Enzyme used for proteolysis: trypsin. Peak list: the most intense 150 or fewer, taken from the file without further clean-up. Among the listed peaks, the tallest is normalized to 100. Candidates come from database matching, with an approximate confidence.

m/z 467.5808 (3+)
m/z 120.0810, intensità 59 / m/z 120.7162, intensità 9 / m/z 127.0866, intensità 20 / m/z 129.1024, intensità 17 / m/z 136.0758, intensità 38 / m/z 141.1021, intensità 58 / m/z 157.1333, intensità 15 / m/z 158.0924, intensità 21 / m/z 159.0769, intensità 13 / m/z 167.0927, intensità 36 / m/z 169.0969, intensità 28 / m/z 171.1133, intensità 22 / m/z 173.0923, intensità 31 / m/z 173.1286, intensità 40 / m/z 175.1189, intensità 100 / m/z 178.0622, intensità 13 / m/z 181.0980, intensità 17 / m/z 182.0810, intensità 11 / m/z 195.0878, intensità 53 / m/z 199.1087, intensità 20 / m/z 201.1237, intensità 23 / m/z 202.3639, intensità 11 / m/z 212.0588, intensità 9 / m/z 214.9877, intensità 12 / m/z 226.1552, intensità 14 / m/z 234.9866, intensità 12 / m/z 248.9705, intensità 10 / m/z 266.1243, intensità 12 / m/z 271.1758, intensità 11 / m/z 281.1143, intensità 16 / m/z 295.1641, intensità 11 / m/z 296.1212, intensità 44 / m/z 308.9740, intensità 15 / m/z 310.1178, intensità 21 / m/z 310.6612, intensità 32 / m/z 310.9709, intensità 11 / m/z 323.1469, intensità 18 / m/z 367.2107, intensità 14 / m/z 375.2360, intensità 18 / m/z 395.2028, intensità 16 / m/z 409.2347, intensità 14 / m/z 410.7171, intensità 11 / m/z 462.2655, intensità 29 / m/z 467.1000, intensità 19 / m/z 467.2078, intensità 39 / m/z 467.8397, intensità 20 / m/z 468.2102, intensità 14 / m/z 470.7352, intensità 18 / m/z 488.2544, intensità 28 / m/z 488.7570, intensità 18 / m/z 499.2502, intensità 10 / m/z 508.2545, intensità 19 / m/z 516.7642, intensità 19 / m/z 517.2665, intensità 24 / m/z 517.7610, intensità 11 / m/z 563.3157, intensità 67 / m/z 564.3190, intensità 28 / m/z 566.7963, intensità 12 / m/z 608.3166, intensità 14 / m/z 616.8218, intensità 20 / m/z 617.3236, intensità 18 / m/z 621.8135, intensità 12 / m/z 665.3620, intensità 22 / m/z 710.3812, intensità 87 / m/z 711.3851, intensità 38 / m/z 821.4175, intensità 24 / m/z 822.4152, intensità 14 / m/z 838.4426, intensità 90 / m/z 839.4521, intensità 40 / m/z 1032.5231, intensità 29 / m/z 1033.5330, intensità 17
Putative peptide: APTVGHQFTSSLR, confident, 99%
Mods: none; Molecular formula: C61H97N19O19; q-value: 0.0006; Protein match: Myosin (PTSG_03041, F2U432); Taxon: Salpingoeca rosetta; Observed mass: 1399.721 Da; Residues whose order the peaks leave open: A1-P2, T3-V4, S11-L12
Annotated peaks: 120.08 F immonium, 141.10 a(2), 158.09 y(1)-17, 167.09 int GH-28, 169.10 b(2), 171.11 int PT-28, 173.13 int TV-28, 175.12 y(1), 181.10 int PT-18, 195.09 int GH, 199.11 int PT, 201.12 int TV, 266.12 int HQ, 271.18 y(2)-17, 323.15 int GHQ, 375.24 y(3), 395.20 int TVGH, 410.72 y(7)-18(2+), 462.27 y(4), 488.25 y(8)(2+), 488.76 y(8)(2+) M+1, 508.25 y(9)-17(2+), 516.76 y(9)(2+), 517.27 y(9)(2+) M+1, 563.32 y(5), 564.32 y(5) M+1, 608.32 y(11)-17(2+), 616.82 y(11)(2+), 617.32 y(11)(2+) M+1, 710.38 y(6), 711.39 y(6) M+1, 821.42 y(7)-17, 822.42 y(7)-17 M+1, 838.44 y(7), 839.45 y(7) M+1, 1032.52 y(9), 1033.53 y(9) M+1